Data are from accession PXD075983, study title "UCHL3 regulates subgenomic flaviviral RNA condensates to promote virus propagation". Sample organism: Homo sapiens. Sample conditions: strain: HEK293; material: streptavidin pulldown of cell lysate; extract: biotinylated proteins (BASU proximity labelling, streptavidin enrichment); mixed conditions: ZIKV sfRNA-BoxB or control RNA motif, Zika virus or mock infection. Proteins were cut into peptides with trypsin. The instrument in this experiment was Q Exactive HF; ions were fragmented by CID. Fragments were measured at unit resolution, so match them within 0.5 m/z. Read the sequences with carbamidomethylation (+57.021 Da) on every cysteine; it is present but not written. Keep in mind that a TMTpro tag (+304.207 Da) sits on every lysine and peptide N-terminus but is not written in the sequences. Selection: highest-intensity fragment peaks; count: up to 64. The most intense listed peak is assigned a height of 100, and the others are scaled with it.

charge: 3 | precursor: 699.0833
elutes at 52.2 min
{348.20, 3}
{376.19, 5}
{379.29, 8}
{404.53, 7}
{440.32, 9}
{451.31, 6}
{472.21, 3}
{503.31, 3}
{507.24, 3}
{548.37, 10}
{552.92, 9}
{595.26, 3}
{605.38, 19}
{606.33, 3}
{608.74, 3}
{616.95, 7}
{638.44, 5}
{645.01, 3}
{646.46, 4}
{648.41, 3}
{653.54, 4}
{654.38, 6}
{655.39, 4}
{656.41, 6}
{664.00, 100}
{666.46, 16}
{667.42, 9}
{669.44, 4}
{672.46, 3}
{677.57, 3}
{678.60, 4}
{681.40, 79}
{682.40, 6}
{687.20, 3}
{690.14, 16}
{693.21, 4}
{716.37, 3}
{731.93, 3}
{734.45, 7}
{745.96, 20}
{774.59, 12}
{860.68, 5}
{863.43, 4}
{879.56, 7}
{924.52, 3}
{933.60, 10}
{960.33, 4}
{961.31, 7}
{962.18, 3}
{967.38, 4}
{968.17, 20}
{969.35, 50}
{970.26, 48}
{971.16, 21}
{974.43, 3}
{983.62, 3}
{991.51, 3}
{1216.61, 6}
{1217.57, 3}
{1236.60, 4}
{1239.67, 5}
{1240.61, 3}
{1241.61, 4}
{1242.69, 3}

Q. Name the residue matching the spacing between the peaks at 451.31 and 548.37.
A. For a gap of 97.06, the match is proline (P), with residue mass 97.05.

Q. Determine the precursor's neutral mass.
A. 2094.228 Da; that is (m/z − 1.00728) times 3.

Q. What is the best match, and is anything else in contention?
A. AKAPQQEEGPK [0.99]

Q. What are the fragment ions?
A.
681.40  b7(2+)
745.96  b8(2+)
605.38  y3
774.59  b9(2+)
548.37  y2
552.92  b5(2+)
440.32  b3(2+)
879.56  b3
616.95  b6(2+)
734.45  y4
1216.61  y8
451.31  y1
860.68  y10(2+)
376.19  b1
863.43  y5
606.33  y3+i
716.37  y4-H2O
1217.57  y8+i
348.20  a1
991.51  y6